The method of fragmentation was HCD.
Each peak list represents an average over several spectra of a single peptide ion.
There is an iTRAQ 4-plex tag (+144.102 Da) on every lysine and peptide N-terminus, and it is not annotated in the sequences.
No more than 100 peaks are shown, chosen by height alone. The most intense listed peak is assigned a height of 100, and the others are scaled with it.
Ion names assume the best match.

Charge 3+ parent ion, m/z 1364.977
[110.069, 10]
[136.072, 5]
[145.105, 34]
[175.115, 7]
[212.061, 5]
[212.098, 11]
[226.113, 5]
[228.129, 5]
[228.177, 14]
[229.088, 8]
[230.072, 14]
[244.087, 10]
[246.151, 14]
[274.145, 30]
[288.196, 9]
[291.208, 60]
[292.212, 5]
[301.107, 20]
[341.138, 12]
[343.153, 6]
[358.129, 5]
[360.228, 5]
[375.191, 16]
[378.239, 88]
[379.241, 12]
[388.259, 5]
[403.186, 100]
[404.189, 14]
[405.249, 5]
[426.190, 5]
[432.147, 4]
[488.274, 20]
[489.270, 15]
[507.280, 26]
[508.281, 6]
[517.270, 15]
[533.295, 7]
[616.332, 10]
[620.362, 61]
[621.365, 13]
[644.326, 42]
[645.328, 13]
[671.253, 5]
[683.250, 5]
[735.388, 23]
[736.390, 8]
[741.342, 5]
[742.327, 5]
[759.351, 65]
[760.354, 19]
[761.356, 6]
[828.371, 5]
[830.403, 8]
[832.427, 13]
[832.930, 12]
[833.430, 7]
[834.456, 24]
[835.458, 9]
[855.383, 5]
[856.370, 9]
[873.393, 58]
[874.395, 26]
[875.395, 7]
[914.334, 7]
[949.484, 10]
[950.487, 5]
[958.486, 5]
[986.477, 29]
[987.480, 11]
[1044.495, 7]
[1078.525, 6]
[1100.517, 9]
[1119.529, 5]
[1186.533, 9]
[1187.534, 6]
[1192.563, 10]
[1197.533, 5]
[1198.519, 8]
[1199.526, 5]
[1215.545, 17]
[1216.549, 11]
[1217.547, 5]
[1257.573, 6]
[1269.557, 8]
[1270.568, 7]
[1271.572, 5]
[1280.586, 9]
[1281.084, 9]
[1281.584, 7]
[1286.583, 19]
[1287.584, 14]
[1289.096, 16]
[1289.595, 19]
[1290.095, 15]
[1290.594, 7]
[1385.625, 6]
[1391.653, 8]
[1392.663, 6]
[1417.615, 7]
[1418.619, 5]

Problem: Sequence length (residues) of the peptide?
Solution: 32 residues.

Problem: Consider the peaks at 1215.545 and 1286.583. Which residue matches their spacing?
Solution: That is a gap of 71.038, so it matches alanine (A) (residue mass 71.037).

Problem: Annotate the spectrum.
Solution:
  145.105 intact tag
  212.098 PN internal
  228.129 NI internal
  230.072 DN internal
  244.087 QD internal
  246.151 a1
  274.145 b1
  291.208 y1
  292.212 y1 isotope
  301.107 NDA internal
  341.138 PNE internal
  343.153 DNI internal
  358.129 QDN internal
  360.228 y2-H2O
  375.191 a2
  378.239 y2
  379.241 y2 isotope
  403.186 b2
  404.189 b2 isotope
  432.147 NDAM internal
  488.274 a3
  489.270 y3-H2O
  507.280 y3
  508.281 y3 isotope
  616.332 a4
  620.362 y4
  621.365 y4 isotope
  644.326 b4
  645.328 EQDK internal
  671.253 PNESNE internal
  735.388 y5
  736.390 y5 isotope
  741.342 b5-H2O
  742.327 b5-NH3
  759.351 b5
  760.354 b5 isotope
  761.356 b5 2nd isotope
  832.427 y12++
  832.930 y12++ isotope
  833.430 y12++ 2nd isotope
  834.456 y6
  835.458 y6 isotope
  855.383 b6-H2O
  856.370 b6-NH3
  873.393 b6
  874.395 b6 isotope
  875.395 b6 2nd isotope
  949.484 y7
  950.487 y7 isotope
  958.486 a7
  986.477 b7
  987.480 b7 isotope
  1078.525 y8
  1100.517 b8
  1187.534 a9
  1192.563 y9
  1197.533 b9-H2O
  1198.519 b9-NH3
  1199.526 b9-NH3 isotope
  1215.545 b9
  1216.549 b9 isotope
  1217.547 b9 2nd isotope
  1269.557 b10-NH3
  1270.568 b10-NH3 isotope
  1271.572 b10-NH3 2nd isotope
  1280.586 y20-NH3++
  1281.084 y20-NH3++ isotope
  1281.584 y20-NH3++ 2nd isotope
  1286.583 b10
  1287.584 b10 isotope
  1289.096 y20++
  1289.595 y20++ isotope
  1290.095 y20++ 2nd isotope
  1290.594 y20++ 3rd isotope
  1391.653 y11
  1392.663 y11 isotope
  1417.615 b11
  1418.619 b11 isotope

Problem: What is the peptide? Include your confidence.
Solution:
1. EEIQDNINDAMVPNESNEQDKAQNEDVDLESK (confident)